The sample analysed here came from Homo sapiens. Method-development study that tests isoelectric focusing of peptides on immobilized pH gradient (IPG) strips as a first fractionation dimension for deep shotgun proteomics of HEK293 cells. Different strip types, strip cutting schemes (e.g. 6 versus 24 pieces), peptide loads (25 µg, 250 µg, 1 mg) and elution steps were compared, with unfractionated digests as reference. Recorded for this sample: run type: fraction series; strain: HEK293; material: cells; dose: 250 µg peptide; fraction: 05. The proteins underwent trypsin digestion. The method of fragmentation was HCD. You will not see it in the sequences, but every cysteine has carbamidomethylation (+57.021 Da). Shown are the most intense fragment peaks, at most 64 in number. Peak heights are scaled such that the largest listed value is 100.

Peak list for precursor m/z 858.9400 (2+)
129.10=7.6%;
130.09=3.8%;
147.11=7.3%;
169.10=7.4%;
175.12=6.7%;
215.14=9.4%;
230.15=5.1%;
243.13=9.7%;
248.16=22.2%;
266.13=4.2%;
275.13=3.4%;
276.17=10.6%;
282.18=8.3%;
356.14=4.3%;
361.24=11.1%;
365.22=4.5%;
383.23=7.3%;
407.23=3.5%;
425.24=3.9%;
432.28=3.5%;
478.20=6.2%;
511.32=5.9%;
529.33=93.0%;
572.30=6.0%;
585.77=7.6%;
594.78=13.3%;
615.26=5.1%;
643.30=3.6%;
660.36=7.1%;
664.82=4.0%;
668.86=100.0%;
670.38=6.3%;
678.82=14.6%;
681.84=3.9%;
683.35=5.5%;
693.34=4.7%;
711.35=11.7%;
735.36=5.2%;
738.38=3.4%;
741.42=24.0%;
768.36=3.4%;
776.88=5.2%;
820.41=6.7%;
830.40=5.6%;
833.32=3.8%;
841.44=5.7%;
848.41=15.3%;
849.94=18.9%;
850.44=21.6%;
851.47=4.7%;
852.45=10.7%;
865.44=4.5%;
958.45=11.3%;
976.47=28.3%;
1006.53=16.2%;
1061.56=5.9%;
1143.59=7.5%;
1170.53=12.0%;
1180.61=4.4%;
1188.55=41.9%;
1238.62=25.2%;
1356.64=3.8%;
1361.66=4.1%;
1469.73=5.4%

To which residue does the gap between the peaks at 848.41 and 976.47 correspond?
A residue mass of 128.06, that of glutamine (Q), matches the observed gap of 128.06.

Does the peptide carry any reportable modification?
Nope.

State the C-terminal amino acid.
The residue is lysine (K).

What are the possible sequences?
ELLSMHHQPDPALTK
Est. probability: 99%

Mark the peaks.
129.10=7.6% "y1-H2O";
130.09=3.8% "y1-NH3";
147.11=7.3% "y1";
169.10=7.4% "internal PA";
175.12=6.7% "?";
215.14=9.4% "a2";
230.15=5.1% "y2-H2O";
243.13=9.7% "b2";
248.16=22.2% "y2";
266.13=4.2% "internal HQ";
275.13=3.4% "internal HH";
276.17=10.6% "?";
282.18=8.3% "internal PAL";
356.14=4.3% "?";
361.24=11.1% "y3";
365.22=4.5% "?";
383.23=7.3% "internal PALT";
407.23=3.5% "?";
425.24=3.9% "b4-H2O";
432.28=3.5% "y4";
478.20=6.2% "internal HQPD";
511.32=5.9% "y5-H2O";
529.33=93.0% "y5";
572.30=6.0% "y10(2+)";
585.77=7.6% "b10-H2O(2+)";
594.78=13.3% "b10(2+)";
615.26=5.1% "?";
643.30=3.6% "b11(2+)";
660.36=7.1% "?";
664.82=4.0% "?";
668.86=100.0% "?";
670.38=6.3% "?";
678.82=14.6% "b12(2+)";
681.84=3.9% "?";
683.35=5.5% "a6";
693.34=4.7% "b6-H2O";
711.35=11.7% "b6";
735.36=5.2% "b13(2+)";
738.38=3.4% "?";
741.42=24.0% "y7";
768.36=3.4% "?";
776.88=5.2% "b14-H2O(2+)";
820.41=6.7% "?";
830.40=5.6% "b7-H2O";
833.32=3.8% "?";
841.44=5.7% "?";
848.41=15.3% "b7";
849.94=18.9% "precursor-H2O(2+)";
850.44=21.6% "precursor-NH3(2+)";
851.47=4.7% "y8-H2O";
852.45=10.7% "y8-NH3";
865.44=4.5% "?";
958.45=11.3% "b8-H2O";
976.47=28.3% "b8";
1006.53=16.2% "y9";
1061.56=5.9% "?";
1143.59=7.5% "y10";
1170.53=12.0% "b10-H2O";
1180.61=4.4% "?";
1188.55=41.9% "b10";
1238.62=25.2% "?";
1356.64=3.8% "b12";
1361.66=4.1% "y12";
1469.73=5.4% "b13"

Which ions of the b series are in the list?
b2, b6, b7, b8, b10, b11, b12 and b13.

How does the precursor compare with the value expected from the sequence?
Expected m/z 858.9405; deviation -0.6 ppm.